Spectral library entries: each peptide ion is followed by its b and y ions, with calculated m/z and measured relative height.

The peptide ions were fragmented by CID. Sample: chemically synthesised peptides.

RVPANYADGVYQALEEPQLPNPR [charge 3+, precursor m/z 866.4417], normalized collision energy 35
272.172 30 y2
386.215 10 y3
411.235 90 y7 2+
424.267 10 b4
475.756 20 y8 2+
483.267 440 y4
522.267 20 b10 2+
538.310 10 b5
540.278 10 y9 2+
596.352 100 y5
596.820 40 y10 2+
603.799 20 b11 2+
632.338 30 y11 2+
667.828 40 b12 2+
696.367 20 y12 2+
701.373 20 b6
703.347 120 b13 2+
724.410 30 y6
759.889 370 b14 2+
772.410 20 b7
777.899 30 y13 2+
821.463 659 y7
824.410 410 b15 2+
827.433 20 y14 2+
855.944 20 y15 2+
887.437 30 b8
888.931 549 b16 2+
937.458 20 b17 2+
944.458 20 b9
950.505 250 y8
1001.487 160 b18 2+
1043.527 90 b10
1058.029 999 b19 2+
1079.548 200 y9
1106.555 40 b20 2+
1163.577 230 b21 2+
1171.574 10 y21 2+
1192.632 70 y10
1206.590 30 b11
1263.669 40 y11
1334.649 30 b12
1405.686 20 b13
1518.770 10 b14
1776.855 30 b16

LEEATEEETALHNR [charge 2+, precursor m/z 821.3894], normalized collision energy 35
243.134 60 b2
289.162 190 y2
372.177 100 b3
426.221 689 y3
443.214 60 b4
485.241 20 y8 2+
539.305 739 y4
544.261 60 b5
549.762 30 y9 2+
600.286 190 y10 2+
610.342 629 y5
635.805 440 y11 2+
673.304 110 b6
700.326 959 y12 2+
711.390 769 y6
764.847 210 y13 2+
802.346 70 b7
840.432 769 y7
931.389 100 b8
969.475 999 y8
1032.437 70 b9
1098.517 729 y9
1103.474 110 b10
1199.565 719 y10
1216.558 110 b11
1270.602 230 y11
1353.617 260 b12
1399.645 140 y12
1467.660 110 b13

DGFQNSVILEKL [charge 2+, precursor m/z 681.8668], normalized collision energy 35
260.197 420 y2
320.124 80 b3
389.239 240 y3
448.183 50 b4
502.324 869 y4
522.308 110 y9 2+
562.226 110 b5
595.843 180 y10 2+
615.408 999 y5
616.320 370 b11 2+
624.353 140 y11 2+
649.258 130 b6
714.476 160 y6
748.326 210 b7
801.508 180 y7
861.410 460 b8
915.551 350 y8
974.494 330 b9
1043.609 220 y9
1103.537 859 b10
1231.632 10 b11

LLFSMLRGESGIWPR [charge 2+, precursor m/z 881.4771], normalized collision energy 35
272.172 110 y2
374.244 10 b3
431.254 20 b7 2+
451.230 10 y8 2+
458.251 150 y3
459.765 10 b8 2+
461.276 50 b4
529.281 40 y9 2+
571.335 60 y4
585.823 50 y10 2+
592.316 50 b5
596.313 40 b11 2+
628.357 150 y5
651.343 70 y11 2+
694.859 70 y12 2+
705.400 40 b6
715.389 999 y6
745.895 280 b13 2+
768.393 190 y13 2+
794.421 70 b14 2+
824.935 100 y14 2+
844.431 230 y7
861.502 380 b7
901.453 939 y8
918.523 70 b8
1047.566 769 b9
1057.554 40 y9
1134.598 80 b10
1170.638 70 y10
1191.619 170 b11
1301.678 20 y11
1304.703 609 b12
1388.710 20 y12
1490.782 739 b13
1587.835 120 b14

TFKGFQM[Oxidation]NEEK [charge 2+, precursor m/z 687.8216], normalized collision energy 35
249.123 30 b2
276.155 100 y2
377.218 40 b3
405.198 10 y3
434.240 50 b4
519.241 60 y4
550.247 10 b9 2+
563.763 999 y9 2+
581.308 100 b5
614.769 40 b10 2+
637.298 110 y10 2+
666.276 160 y5
709.367 50 b6
794.335 100 y6
856.402 40 b7
941.403 120 y7
970.445 20 b8
998.425 899 y8
1099.488 170 b9
1126.520 130 y9
1228.530 120 b10

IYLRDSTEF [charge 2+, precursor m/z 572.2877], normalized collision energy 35
166.086 160 y1
277.155 699 b2
295.129 110 y2
390.239 60 b3
396.177 60 y3
425.227 40 b7 2+
434.214 30 y7 2+
483.209 30 y4
489.748 789 b8 2+
515.746 70 y8 2+
546.340 180 b4
598.235 40 y5
661.367 80 b5
748.399 160 b6
754.337 220 y6
849.446 599 b7
867.421 999 y7
978.489 959 b8
1030.484 110 y8

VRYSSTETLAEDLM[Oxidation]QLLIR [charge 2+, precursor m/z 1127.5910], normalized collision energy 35
401.287 20 y3
506.272 20 b4
514.371 30 y4
593.304 10 b5
642.430 40 y5
676.820 10 b12 2+
694.352 20 b6
716.397 10 y12 2+
780.919 110 y13 2+
789.465 20 y6
806.880 20 b14 2+
823.394 200 b7
870.909 30 b15 2+
874.959 50 y15 2+
902.549 500 y7
918.475 30 y16 2+
924.442 40 b8
927.451 10 b16 2+
983.993 20 b17 2+
1017.576 130 y8
1037.526 90 b9
1040.535 10 b18 2+
1078.057 60 y18 2+
1108.563 60 b10
1146.619 30 y9
1217.656 60 y10
1237.606 200 b11
1330.740 40 y11
1352.633 999 b12
1431.788 100 y12
1465.717 30 b13
1560.830 40 y13
1661.878 20 y14
1748.910 20 y15
1835.942 10 y16
1853.895 10 b16
1966.979 20 b17
1999.005 20 y17

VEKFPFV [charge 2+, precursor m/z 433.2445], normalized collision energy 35
229.118 190 b2
252.644 10 b4 2+
265.155 50 y2
319.189 40 y5 2+
357.213 20 b3
362.207 160 y3
374.705 300 b6 2+
383.710 999 y6 2+
504.282 50 b4
509.276 60 y4
601.334 40 b5
637.371 519 y5
748.403 220 b6
766.413 190 y6

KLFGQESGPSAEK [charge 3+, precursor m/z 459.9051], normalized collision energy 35
147.113 45 y1
242.186 182 b2
266.142 409 y5 2+
276.155 45 y2
287.671 136 b5 2+
294.653 197 y6 2+
338.169 500 y7 2+
347.193 61 y3
352.192 500 b6 2+
389.255 257 b3
395.708 711 b7 2+
402.690 151 y8 2+
424.219 666 b8 2+
434.225 106 y4
446.276 91 b4
495.230 182 y10 2+
516.261 45 b10 2+
531.277 999 y5
551.780 61 b11 2+
568.765 151 y11 2+
574.335 257 b5
588.299 772 y6
616.301 424 b12 2+
625.307 45 y12 2+
675.331 590 y7
703.377 242 b6
790.409 76 b7
804.373 136 y8
847.431 91 b8